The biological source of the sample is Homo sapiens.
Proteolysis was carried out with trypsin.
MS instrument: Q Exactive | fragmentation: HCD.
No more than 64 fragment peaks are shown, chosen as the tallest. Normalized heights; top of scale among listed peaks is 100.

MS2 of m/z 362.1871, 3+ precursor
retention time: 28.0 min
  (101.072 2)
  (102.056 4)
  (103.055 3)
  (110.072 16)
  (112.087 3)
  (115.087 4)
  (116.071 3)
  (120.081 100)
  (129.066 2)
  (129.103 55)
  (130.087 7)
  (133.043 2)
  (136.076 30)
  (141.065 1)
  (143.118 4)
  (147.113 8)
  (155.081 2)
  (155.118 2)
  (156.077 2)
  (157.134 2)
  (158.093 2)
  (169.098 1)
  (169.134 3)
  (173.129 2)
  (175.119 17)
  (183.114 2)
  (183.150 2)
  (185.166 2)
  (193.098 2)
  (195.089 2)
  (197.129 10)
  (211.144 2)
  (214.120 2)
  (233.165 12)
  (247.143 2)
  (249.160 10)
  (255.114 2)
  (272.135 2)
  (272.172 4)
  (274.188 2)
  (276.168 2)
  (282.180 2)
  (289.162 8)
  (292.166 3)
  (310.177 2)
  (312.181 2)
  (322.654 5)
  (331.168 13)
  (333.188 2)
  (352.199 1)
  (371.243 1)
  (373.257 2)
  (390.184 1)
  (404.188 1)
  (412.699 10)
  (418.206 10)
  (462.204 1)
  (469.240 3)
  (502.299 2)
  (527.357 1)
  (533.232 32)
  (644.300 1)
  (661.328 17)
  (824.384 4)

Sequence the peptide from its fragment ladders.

The precursor has m/z 362.1871 and charge 3+, which gives a neutral mass of 1083.539 Da.

With water plus a proton (19.018) as the starting point, the y ladder from the C-terminus reads:
y1 175.119: +156.101 = R
y2 289.162: +114.043 = N
y3 418.206: +129.044 = E
y4 533.232: +115.026 = D
y5 661.328: +128.096 = K
y6 824.384: +163.056 = Y
Step from the last y ion to MH+: 260.16 = a gap that fits F + L/I (order open)

These steps get as far as <gap 260.16>YKDENR, leaving the gaps open.

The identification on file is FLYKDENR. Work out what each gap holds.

The gap of 260.16 is FL, calculated 260.152.
Calculated mass 1083.535 Da; observed 1083.539 Da.

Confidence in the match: 0.99
Fragment matches: [(120.081, "immonium F"), (533.232, "y4"), (136.076, "immonium Y"), (175.119, "y1"), (661.328, "y5"), (331.168, "y5^2"), (233.165, "a2"), (412.699, "y6^2"), (418.206, "y3"), (289.162, "y2"), (322.654, "y5-17^2"), (102.056, "immonium E"), (824.384, "y6"), (112.087, "immonium R-17"), (292.166, "int. YK"), (469.240, "y7^2"), (158.093, "y1-17"), (272.135, "y2-17"), (390.184, "b6-17^2"), (644.300, "y5-17"), (404.188, "y6-17^2")]